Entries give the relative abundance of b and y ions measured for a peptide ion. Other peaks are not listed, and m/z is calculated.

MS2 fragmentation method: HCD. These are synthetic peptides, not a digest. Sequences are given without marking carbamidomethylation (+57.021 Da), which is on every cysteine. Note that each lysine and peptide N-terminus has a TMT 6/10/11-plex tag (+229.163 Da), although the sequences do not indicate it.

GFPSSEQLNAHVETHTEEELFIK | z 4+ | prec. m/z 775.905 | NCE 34
(376.276; 874) <y1>
(434.260; 148) <b2>
(489.360; 851) <y2>
(618.345; 114) <b4>
(619.348; 45) <y8(2+)>
(621.978; 68) <b15(3+)>
(636.428; 999) <y3>
(655.660; 91) <b16(3+)>
(698.674; 238) <b17(3+)>
(699.354; 307) <b11(2+)>
(705.377; 182) <b5>
(741.689; 465) <b18(3+)>
(748.888; 136) <b12(2+)>
(749.512; 329) <y4>
(784.703; 874) <b19(3+)>
(799.415; 34) <y18(3+)>
(813.410; 227) <b13(2+)>
(822.398; 227) <b20(3+)>
(834.419; 204) <b6>
(863.934; 136) <b14(2+)>
(871.420; 34) <b21(3+)>
(878.555; 136) <y5>
(920.986; 68) <y13(2+)>
(932.463; 79) <b15(2+)>
(962.478; 261) <b7>
(982.987; 34) <b16(2+)>
(1007.597; 136) <y6>
(1013.526; 79) <y15(2+)>
(1047.508; 34) <b17(2+)>
(1075.562; 79) <b8>
(1112.029; 45) <b18(2+)>
(1136.640; 68) <y7>
(1176.551; 68) <b19(2+)>
(1189.605; 57) <b9>
(1233.093; 45) <b20(2+)>
(1237.688; 57) <y8>
(1260.642; 102) <b10>
(1397.701; 34) <b11>

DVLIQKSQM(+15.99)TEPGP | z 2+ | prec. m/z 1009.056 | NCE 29
(116.071; 30) <y1>
(173.092; 80) <y2>
(270.145; 330) <y3>
(345.197; 80) <b1>
(399.187; 20) <y4>
(444.266; 70) <b2>
(557.350; 100) <b3>
(621.895; 20) <b7(2+)>
(670.434; 90) <b4>
(685.924; 70) <b8(2+)>
(759.442; 60) <b9(2+)>
(798.492; 40) <b5>
(809.966; 90) <b10(2+)>
(874.487; 999) <b11(2+)>
(923.013; 60) <b12(2+)>
(951.524; 170) <b13(2+)>
(1155.750; 30) <b6>
(1219.619; 10) <y9>
(1242.782; 10) <b7>
(1347.678; 20) <y10>
(1370.841; 20) <b8>
(1460.762; 10) <y11>
(1747.966; 40) <b11>

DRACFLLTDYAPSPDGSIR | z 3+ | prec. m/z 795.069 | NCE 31
(175.119; 51) <y1>
(322.672; 77) <y6(2+)>
(414.714; 154) <y8(2+)>
(432.257; 282) <y4>
(440.221; 26) <b5(2+)>
(450.233; 26) <y9(2+)>
(496.763; 154) <b6(2+)>
(553.305; 205) <b7(2+)>
(603.829; 102) <b8(2+)>
(644.336; 179) <y6>
(661.342; 999) <b9(2+)>
(731.368; 77) <y7>
(732.366; 26) <b4>
(742.874; 461) <b10(2+)>
(778.392; 666) <b11(2+)>
(828.421; 897) <y8>
(870.435; 51) <b13(2+)>
(899.458; 205) <y9>
(976.475; 102) <b15(2+)>
(992.518; 51) <b6>
(1062.521; 230) <y10>
(1105.603; 51) <b7>
(1177.548; 102) <y11>
(1278.596; 102) <y12>
(1321.677; 102) <b9>
(1391.680; 26) <y13>
(1484.740; 51) <b10>
(1555.778; 77) <b11>

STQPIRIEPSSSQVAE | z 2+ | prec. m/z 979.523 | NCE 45
(148.060; 320) <y1>
(219.098; 250) <y2>
(317.202; 470) <b1>
(318.166; 10) <y3>
(418.250; 410) <b2>
(546.308; 999) <b3>
(577.840; 130) <b8(2+)>
(626.367; 20) <b9(2+)>
(643.361; 60) <b4>
(669.883; 20) <b10(2+)>
(713.399; 50) <b11(2+)>
(756.445; 170) <b5>
(756.915; 50) <b12(2+)>
(820.944; 30) <b13(2+)>
(912.546; 40) <b6>
(1154.673; 40) <b8>

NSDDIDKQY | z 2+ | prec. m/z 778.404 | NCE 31
(344.213; 170) <b1>
(431.245; 80) <b2>
(546.272; 430) <b3>
(623.838; 290) <b7(2+)>
(661.299; 709) <b4>
(667.398; 899) <y3>
(687.867; 549) <b8(2+)>
(774.383; 150) <b5>
(782.425; 190) <y4>
(889.410; 999) <b6>
(895.509; 420) <y5>
(1010.536; 350) <y6>
(1125.562; 80) <y7>
(1212.595; 200) <y8>

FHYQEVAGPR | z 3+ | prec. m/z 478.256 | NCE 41
(175.119; 140) <y1>
(257.652; 160) <b2(2+)>
(272.172; 60) <y2>
(329.193; 160) <y3>
(339.184; 50) <b3(2+)>
(377.239; 849) <b1>
(400.230; 390) <y4>
(403.213; 120) <b4(2+)>
(467.735; 50) <b5(2+)>
(499.299; 280) <y5>
(514.298; 999) <b2>
(628.341; 270) <y6>
(677.361; 150) <b3>
(756.400; 130) <y7>
(805.419; 20) <b4>
(919.463; 40) <y8>
(934.462; 10) <b5>

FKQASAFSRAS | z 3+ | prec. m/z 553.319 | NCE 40
(106.050; 133) <y1>
(177.087; 122) <y2>
(333.188; 61) <y3>
(367.752; 265) <b2(2+)>
(377.239; 255) <b1>
(420.220; 92) <y4>
(431.781; 357) <b3(2+)>
(467.300; 316) <b4(2+)>
(510.816; 591) <b5(2+)>
(546.334; 999) <b6(2+)>
(567.289; 133) <y5>
(619.869; 418) <b7(2+)>
(638.326; 173) <y6>
(641.359; 306) <y10(2+)>
(663.385; 357) <b8(2+)>
(725.358; 296) <y7>
(796.395; 194) <y8>
(924.453; 153) <y9>
(1091.661; 31) <b6>

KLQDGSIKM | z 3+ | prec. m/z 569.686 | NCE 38
(150.058; 23) <y1>
(294.218; 232) <b1(2+)>
(350.760; 139) <b2(2+)>
(414.789; 232) <b3(2+)>
(472.302; 999) <b4(2+)>
(500.813; 93) <b5(2+)>
(507.316; 256) <y2>
(544.329; 314) <b6(2+)>
(600.871; 128) <b7(2+)>
(620.400; 81) <y3>
(707.432; 46) <y4>
(764.454; 511) <y5>
(879.481; 139) <y6>
(943.598; 93) <b4>
(1007.539; 58) <y7>
(1087.651; 70) <b6>
(1120.623; 70) <y8>
(1200.735; 35) <b7>